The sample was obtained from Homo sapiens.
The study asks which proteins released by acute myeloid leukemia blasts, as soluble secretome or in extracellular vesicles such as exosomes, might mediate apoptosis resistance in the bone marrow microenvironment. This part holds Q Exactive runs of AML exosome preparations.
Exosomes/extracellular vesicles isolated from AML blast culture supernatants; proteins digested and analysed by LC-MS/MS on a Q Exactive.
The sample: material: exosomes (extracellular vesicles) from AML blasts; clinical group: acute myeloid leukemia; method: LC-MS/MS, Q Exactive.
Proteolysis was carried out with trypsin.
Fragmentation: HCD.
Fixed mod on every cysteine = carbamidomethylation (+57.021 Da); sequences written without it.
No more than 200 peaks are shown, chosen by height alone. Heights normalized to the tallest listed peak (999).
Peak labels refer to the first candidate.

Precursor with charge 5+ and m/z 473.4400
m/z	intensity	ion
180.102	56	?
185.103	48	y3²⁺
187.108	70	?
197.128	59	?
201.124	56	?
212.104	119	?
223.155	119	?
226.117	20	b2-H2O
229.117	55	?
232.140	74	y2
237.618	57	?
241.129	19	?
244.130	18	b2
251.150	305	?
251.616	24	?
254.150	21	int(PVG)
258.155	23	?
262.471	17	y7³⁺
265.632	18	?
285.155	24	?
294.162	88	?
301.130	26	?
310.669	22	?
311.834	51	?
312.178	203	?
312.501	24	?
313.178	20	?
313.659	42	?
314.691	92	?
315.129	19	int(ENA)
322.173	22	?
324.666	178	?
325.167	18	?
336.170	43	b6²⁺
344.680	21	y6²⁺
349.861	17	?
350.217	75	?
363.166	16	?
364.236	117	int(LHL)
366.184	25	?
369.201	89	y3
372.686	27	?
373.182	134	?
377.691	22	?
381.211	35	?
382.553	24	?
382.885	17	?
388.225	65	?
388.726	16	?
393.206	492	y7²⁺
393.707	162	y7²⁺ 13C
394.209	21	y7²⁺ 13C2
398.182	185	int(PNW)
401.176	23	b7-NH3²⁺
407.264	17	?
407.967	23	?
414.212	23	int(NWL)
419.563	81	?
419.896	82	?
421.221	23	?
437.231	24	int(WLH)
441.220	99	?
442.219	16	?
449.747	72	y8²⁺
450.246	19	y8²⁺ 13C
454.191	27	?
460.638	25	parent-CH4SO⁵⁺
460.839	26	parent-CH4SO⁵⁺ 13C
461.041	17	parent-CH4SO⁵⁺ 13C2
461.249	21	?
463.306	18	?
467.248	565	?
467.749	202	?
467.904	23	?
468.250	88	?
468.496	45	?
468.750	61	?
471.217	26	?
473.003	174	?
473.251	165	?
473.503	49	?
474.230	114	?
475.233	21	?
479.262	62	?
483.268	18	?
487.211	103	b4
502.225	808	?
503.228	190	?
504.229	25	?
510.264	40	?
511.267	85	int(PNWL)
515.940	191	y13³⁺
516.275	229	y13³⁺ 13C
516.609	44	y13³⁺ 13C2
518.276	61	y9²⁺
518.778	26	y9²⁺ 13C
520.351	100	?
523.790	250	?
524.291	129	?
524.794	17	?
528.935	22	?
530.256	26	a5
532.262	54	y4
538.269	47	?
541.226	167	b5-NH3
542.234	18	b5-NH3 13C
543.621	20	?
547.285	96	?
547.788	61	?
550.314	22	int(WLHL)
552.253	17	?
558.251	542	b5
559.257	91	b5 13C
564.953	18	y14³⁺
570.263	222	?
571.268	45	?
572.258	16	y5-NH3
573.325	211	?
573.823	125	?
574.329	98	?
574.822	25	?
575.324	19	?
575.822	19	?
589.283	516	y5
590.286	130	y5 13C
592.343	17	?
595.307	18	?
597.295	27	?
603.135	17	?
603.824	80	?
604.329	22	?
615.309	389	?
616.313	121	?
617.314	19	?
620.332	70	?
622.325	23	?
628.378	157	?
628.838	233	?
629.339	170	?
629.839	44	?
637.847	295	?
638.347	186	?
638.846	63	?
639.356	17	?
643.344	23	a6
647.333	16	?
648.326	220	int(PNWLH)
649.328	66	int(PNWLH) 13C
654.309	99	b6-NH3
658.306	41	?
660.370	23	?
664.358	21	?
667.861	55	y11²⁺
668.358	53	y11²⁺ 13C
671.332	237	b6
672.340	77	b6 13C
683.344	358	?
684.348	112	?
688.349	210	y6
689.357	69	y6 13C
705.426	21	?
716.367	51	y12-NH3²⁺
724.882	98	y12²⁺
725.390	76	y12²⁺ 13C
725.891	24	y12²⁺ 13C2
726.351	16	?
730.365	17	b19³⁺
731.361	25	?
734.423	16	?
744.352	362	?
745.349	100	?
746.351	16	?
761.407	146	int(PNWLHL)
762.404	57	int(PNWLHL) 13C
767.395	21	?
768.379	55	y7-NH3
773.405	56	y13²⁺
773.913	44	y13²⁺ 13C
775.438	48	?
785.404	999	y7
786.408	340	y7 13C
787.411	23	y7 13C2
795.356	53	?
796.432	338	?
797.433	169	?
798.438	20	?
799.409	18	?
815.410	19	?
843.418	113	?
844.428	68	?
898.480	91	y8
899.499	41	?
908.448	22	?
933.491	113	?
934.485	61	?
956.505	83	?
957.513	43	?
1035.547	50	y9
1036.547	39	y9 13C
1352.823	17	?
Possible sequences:
#1 DKENALM[Oxidation]PNWLHLPVGYHGR, probability 99%
Formula: C106H159N31O29S; Error: -0.2 ppm; Cleavages seen: 16 of 19; Neutral mass: 2362.164 Da; Order not shown by the fragments: D1-K2, E3-N4, W10-L11